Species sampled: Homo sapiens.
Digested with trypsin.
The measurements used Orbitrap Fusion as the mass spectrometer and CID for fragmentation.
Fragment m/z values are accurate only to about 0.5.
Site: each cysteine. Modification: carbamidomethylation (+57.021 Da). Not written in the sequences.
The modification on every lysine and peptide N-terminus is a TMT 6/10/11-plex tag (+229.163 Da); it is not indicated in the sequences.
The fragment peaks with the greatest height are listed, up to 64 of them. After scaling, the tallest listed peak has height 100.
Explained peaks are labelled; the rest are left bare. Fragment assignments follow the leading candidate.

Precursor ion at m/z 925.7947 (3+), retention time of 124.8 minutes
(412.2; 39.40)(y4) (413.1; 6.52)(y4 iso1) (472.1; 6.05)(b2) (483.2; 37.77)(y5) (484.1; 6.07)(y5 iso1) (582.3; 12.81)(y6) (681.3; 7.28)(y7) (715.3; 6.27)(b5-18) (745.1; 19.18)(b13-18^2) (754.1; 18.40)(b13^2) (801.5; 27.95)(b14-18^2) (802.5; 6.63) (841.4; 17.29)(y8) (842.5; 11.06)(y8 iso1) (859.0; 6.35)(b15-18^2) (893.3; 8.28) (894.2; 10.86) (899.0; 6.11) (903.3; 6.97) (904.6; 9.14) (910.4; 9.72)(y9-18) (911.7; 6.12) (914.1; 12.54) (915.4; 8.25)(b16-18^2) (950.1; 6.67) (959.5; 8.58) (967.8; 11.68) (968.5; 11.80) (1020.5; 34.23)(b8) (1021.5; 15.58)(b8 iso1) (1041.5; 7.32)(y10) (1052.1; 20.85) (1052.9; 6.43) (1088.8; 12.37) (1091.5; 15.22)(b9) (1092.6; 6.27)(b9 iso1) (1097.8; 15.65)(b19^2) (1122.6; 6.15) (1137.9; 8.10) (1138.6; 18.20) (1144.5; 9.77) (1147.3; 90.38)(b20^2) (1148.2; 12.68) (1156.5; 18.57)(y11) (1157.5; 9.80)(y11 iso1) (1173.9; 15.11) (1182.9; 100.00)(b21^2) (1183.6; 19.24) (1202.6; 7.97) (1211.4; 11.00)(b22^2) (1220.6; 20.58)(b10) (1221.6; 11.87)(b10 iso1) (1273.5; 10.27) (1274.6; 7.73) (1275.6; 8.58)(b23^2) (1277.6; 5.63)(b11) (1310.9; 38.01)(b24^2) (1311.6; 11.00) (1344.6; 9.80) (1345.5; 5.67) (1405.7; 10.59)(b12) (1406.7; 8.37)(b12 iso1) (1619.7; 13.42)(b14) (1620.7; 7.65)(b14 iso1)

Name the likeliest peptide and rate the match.
IESSSSTVAEGQTLDLSCVVAGQAH (99%)

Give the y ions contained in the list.
y4, y5, y6, y7, y8, y10 and y11.

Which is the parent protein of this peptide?
Basement membrane-specific heparan sulfate proteoglycan core protein (HSPG2, P98160), residues 2249 to 2273.